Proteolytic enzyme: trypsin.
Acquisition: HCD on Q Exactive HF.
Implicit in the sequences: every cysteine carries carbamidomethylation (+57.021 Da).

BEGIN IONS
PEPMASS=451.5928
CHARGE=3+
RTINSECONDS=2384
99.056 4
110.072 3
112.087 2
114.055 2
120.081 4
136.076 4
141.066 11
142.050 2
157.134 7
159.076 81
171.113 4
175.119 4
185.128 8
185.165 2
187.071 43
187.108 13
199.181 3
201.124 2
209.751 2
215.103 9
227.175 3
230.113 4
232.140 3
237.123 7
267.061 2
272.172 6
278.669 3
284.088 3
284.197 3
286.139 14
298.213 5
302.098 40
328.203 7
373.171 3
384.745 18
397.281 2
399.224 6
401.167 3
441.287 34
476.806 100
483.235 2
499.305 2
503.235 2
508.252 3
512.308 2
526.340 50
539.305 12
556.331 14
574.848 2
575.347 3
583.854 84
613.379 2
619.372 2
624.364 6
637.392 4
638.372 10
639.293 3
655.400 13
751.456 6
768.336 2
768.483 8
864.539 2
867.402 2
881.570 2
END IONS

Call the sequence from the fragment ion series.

The precursor m/z of 451.5928 at charge 3+ translates to a neutral mass of 1351.757 Da.

From a start of water plus a proton (19.018), the y ions read from the C-terminal end:
y1 175.119: +156.101 = R
y2 272.172: +97.053 = P
y4 499.305: +227.133 = a gap consistent with A + R, or L/I + N, or Q + V
y5 556.331: +57.026 = G
y6 655.400: +99.069 = V
y7 768.483: +113.083 = L/I
y8 881.570: +113.087 = L/I
Whole peptide (MH+) minus the last y ion: 471.19 = a gap that this step does not resolve

The b series is read from the N-terminus and starts from a proton (1.007):
b? 187.071: +186.064 = a gap consistent with W, or A + D, or E + G
b? 302.098: +115.027 = D
b? 401.167: +99.069 = V

Joining the ladders at b 401.167 and y 881.570: 71.03 = A

Reading, N- to C-terminus: {186.064}DVALLVG{227.133}PR (unresolved stretches are given as masses). Leu and Ile weigh the same, so both are written L.

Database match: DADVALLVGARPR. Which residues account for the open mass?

186.064: DA, 186.064 by calculation
227.133: AR, 227.138 by calculation
Total: 1351.757 Da calculated, 1351.757 Da from the precursor.

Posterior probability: 0.99
Ions assigned: 175.119 y1 +R, 272.172 y2 +P, 499.305 y4 +AR, 556.331 y5 +G, 278.669 y5(2+), 655.400 y6 +V, 328.203 y6(2+), 768.483 y7 +L, 384.745 y7(2+), 881.570 y8 +L, 441.287 y8(2+), 476.806 y9(2+) +A, 526.340 y10(2+) +V, 583.854 y11(2+) +D, 619.372 y12(2+) +A, 187.071 b2 +DA, 302.098 b3 +D, 401.167 b4 +V, 539.305 y5-NH3, 638.372 y6-NH3, 751.456 y7-NH3, 864.539 y8-NH3, 574.848 y11-H2O(2+), 284.088 b3-H2O, 159.076 a2, 373.171 a4, 157.134 int(AL-CO), 171.113 int(VA), 185.128 int(AL), 187.108 int(DV-CO), 199.181 int(LL-CO), 215.103 int(DV), 227.175 int(LL), 284.197 int(VAL), 286.139 int(ADV), 298.213 int(ALL), 397.281 int(VALL), 399.224 int(DVAL), 112.087 imm. R-NH3, 575.347 y11-H2O(2+) 13C
Likely co-fragmented peptide: PTFHVEMFEGR [z=3] - 232.140 y2, 483.235 b4, 508.252 y4, 639.293 y5, 768.336 y6, 867.402 y7